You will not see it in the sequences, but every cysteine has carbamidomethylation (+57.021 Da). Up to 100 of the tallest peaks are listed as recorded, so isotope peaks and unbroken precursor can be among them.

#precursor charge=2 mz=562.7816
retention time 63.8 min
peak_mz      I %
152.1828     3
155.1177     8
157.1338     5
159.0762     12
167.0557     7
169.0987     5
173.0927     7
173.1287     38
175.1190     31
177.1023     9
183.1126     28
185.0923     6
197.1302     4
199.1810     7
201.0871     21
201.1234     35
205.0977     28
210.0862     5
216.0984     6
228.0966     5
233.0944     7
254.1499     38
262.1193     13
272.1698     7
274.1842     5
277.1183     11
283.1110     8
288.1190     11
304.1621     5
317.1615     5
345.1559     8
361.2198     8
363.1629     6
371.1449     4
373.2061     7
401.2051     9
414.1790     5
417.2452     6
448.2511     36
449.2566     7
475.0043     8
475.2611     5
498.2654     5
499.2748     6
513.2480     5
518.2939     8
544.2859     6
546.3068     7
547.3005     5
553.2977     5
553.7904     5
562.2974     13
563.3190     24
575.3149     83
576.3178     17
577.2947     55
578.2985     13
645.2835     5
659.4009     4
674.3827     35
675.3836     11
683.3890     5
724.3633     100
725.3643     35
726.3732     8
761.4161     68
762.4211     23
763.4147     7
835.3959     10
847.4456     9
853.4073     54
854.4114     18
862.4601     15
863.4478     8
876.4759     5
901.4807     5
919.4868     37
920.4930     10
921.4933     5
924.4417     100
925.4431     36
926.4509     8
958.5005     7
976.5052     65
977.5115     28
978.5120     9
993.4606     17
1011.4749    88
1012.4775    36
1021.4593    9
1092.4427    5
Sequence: LSAEFESSVR
Certainty: 0.99
Chemical formula: C48H77N13O18; Calculated monoisotopic mass: 1123.5510 Da; Precursor error: -2.0 ppm; Explained intensity: 54%; Protein: Cobalamin synthesis related protein CobW (cobW, O66539); Position in protein: 68-77; Taxon: Aquifex aeolicus
Fragment annotation: y8 924.4417; y6 724.3633; y9 1011.4749; y5 577.2947; y7 853.4073; b3-18 254.1499; a2 173.1287; y4 448.2511; y9 isotope 1012.4775; y8 isotope 925.4431; b2 201.1234; y6 isotope 725.3643; y1 175.1190; b2-18 183.1126; internal AE 201.0871; y7 isotope 854.4114; y9-18 993.4606; y5 isotope 578.2985; internal SA 159.0762; internal EF 277.1183; internal SAE 288.1190; y7-18 835.3959; b4 401.2051; y3 361.2198; y8 2nd isotope 926.4509; y6 2nd isotope 726.3732; internal AE-28 173.0927; a4 373.2061; y4 isotope 449.2566; y2 274.1842
Likely interfering peptide: FGGTSVGTLER, charge 2, m/z 562.29; its peaks: b2 205.0977; b3 262.1193; y2 304.1621; y3 417.2452; y4 518.2939; y5 575.3149; y6 674.3827; y7 761.4161; y8 862.4601; y9 919.4868; y10 976.5052

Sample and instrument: Source species: Aquifex aeolicus. Experimental condition: strain: VF5; material: cells; medium: SME mineral medium with thiosulfate under H2/CO2; time: late exponential phase; extract: total protein extract (5% SDS), S-Trap digestion. Digested with trypsin. Peptides were fragmented with HCD and the spectra were recorded on Q Exactive.